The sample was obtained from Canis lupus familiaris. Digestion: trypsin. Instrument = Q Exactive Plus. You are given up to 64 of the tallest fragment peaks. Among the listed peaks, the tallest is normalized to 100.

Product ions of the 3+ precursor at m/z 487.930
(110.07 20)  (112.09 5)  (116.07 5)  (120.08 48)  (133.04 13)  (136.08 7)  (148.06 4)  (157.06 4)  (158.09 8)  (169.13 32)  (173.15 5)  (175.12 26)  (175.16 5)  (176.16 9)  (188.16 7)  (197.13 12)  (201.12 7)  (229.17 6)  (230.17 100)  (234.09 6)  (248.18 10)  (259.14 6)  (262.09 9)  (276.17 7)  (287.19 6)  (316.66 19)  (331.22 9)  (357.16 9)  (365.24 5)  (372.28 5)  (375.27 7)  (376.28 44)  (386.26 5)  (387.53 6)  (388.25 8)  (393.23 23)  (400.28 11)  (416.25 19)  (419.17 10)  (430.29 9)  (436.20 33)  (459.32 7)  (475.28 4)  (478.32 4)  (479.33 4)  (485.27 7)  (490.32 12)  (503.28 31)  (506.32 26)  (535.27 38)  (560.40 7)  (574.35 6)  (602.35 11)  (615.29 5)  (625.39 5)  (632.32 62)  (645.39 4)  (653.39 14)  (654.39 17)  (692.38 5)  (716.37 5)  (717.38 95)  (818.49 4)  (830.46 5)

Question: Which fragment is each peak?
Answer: 175.12 (y(1)+ +R), 276.17 (y(2)+ +T), 436.20 (y(3)+ +C(cam)), 535.27 (y(4)+ +V), 632.32 (y(5)+ +P), 316.66 (y(5)++), 416.25 (b(1)+ +(tmt)-W), 503.28 (b(2)+ +S), 602.35 (b(3)+ +V), 717.38 (b(4)+ +D), 830.46 (b(5)+ +L), 158.09 (y(1)-NH3+), 259.14 (y(2)-NH3+), 419.17 (y(3)-NH3+), 615.29 (y(5)-NH3+), 485.27 (b(2)-H2O+), 388.25 (a(1)+), 475.28 (a(2)+), 574.35 (a(3)+), 169.13 (int(PV-CO)), 197.13 (int(PV)), 234.09 (int(C(cam)T-CO)), 262.09 (int(C(cam)T)), 357.16 (int(PVC(cam))), 112.09 (imm R-NH3), 133.04 (imm C(cam)), 230.17 (tag ion)

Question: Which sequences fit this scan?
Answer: (tmt)-WSVDLPVC(cam)TR
Assignment confidence: 0.99
Alternatives: nothing close